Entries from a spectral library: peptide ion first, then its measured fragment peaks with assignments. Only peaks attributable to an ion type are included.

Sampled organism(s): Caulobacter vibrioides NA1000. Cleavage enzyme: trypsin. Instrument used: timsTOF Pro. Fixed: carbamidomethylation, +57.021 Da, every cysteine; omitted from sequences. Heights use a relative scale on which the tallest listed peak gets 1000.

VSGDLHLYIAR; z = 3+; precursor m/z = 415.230
• [359.243] 57 (y3+)
• [522.303] 829 (y4+)
• [635.388] 1000 (y5+)
• [772.444] 715 (y6+)
• [885.534] 38 (y7+)
• [1057.568] 31 (y9+)
Match confidence: high

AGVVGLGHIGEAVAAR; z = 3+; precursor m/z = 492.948
• [228.133] 49 (b3+)
• [229.127] 69 (y2-NH3+)
• [299.207] 45 (a4+)
• [300.164] 80 (y3-NH3+)
• [308.170] 129 (internal LGH)
• [317.191] 91 (y3+)
• [327.203] 53 (b4+)
• [357.178] 56 (internal GEAV)
• [365.195] 102 (internal GLGH)
• [416.263] 195 (y4+)
• [453.250] 42 (y9-H2O++)
• [470.278] 47 (y5-NH3+)
• [487.304] 345 (y5+)
• [490.768] 67 (y10++)
• [547.308] 148 (y11++)
• [575.816] 260 (y12++)
• [580.813] 52 (b13++)
• [616.353] 42 (y6+)
• [673.361] 1000 (y7+)
• [674.886] 73 (y14++)
• [694.400] 53 (y15-H2O++)
• [703.409] 106 (y15++)
• [786.443] 672 (y8+)
• [923.511] 275 (y9+)
• [980.524] 90 (y10+)
• [1093.618] 48 (y11+)
• [1150.626] 36 (y12+)
• [1249.703] 521 (y13+)
Match confidence: high